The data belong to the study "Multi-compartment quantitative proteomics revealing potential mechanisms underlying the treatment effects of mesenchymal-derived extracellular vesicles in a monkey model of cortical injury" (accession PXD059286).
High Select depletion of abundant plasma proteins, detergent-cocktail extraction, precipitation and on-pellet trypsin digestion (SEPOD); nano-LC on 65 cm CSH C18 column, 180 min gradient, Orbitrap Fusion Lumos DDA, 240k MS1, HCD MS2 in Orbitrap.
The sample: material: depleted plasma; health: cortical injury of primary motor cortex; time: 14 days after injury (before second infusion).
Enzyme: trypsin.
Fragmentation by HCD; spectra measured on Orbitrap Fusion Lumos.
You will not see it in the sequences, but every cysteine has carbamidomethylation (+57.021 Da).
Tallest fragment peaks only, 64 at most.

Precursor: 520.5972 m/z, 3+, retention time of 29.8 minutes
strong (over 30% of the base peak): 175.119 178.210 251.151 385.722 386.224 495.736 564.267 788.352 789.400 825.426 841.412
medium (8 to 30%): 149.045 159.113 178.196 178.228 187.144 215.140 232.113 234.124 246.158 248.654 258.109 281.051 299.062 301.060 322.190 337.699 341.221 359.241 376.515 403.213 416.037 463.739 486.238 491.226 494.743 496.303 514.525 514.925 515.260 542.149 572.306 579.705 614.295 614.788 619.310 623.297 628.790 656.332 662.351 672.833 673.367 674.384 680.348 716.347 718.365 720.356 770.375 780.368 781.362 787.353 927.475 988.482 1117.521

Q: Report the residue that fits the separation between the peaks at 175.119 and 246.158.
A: Gap: 71.039 | Match: alanine (A) | Residue mass: 71.037

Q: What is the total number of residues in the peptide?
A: 13 residues in total.

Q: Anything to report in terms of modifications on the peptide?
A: Nope.

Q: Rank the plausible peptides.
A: KSVQEFANCHLAR
Probability correct: 99%
Other contenders: nothing close

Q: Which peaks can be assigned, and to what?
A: 175.119 = y1 | 246.158 = y2 | 248.654 = y4²⁺ | 322.190 = int HLA | 359.241 = y3 | 494.743 = y8²⁺ | 496.303 = y4 | 514.925 = precursor-NH3³⁺ | 515.260 = precursor-NH3³⁺+i | 572.306 = b5 | 614.295 = y10-H2O²⁺ | 614.788 = y10-NH3²⁺ | 623.297 = y10²⁺ | 656.332 = y5 | 672.833 = y11²⁺ | 716.347 = y12²⁺ | 770.375 = y6 | 841.412 = y7 | 988.482 = y8 | 1117.521 = y9